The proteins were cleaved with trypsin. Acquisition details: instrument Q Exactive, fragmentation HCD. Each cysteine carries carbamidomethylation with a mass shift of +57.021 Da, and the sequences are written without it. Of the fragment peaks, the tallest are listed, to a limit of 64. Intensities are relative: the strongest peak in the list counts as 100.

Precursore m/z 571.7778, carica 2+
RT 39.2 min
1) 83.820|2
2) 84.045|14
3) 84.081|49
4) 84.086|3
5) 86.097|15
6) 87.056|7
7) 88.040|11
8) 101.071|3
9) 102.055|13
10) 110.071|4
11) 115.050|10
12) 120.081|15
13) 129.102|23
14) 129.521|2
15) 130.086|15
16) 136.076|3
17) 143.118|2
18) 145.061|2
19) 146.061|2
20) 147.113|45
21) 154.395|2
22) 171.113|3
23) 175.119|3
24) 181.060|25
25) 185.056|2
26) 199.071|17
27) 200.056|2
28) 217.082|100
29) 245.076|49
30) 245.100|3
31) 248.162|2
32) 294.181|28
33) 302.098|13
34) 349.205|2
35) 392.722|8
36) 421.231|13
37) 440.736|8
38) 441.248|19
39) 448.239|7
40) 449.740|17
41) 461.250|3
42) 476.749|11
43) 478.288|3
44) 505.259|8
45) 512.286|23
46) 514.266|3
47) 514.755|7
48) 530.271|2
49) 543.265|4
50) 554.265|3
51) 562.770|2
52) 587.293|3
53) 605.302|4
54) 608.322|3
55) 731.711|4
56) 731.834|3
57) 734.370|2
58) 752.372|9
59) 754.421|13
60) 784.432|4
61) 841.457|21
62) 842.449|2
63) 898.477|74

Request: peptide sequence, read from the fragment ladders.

The precursor ion (m/z 571.7778, charge 2+) has a neutral mass of 1141.541 Da.

Start at 19.018 (water plus a proton) and follow the y series from the C-terminus:
y1 147.113: +128.095 = K
y2 294.181: +147.068 = F
y3 441.248: +147.067 = F
y4 512.286: +71.038 = A
y 754.421: +242.135 = a gap that could be E + L/I, or K + N
y 841.457: +87.036 = S
y 898.477: +57.020 = G
Last y -> MH+ (whole peptide): 244.07 = a gap that could be D + E, or M(+15.99) + P

b fragments, read from the N-terminus, starting with one proton (1.007):
b2 245.076: +244.069 = a gap that could be D + E, or M(+15.99) + P
b3 302.098: +57.022 = G

Reading, N- to C-terminus: [gap 244.069]GS[gap 242.135]AFFK (unresolved stretches are given as masses).

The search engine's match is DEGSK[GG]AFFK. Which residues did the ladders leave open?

244.069 Da is DE, whose residues add up to 244.070.
242.135 Da is K[GG], whose residues add up to 242.138.
Total: 1141.540 Da calculated, 1141.541 Da from the precursor.

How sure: 99%
Identified fragments: 147.11: y1, 294.18: y2, 441.25: y3, 512.29: y4, 754.42: y5, 841.46: y6, 421.23: y6 2+, 898.48: y7, 449.74: y7 2+, 514.27: y8 2+, 245.08: b2, 302.10: b3, 129.10: y1-H2O, 130.09: y1-NH3, 440.74: y7-H2O 2+, 505.26: y8-H2O 2+, 88.04: a1, 217.08: a2, 562.77: parent-H2O 2+, 145.06: GS internal, 461.25: K[GG]AF internal, 608.32: K[GG]AFF internal, 84.05: imm E-H2O, 84.08: imm K-NH3, 102.06: imm E, 120.08: imm F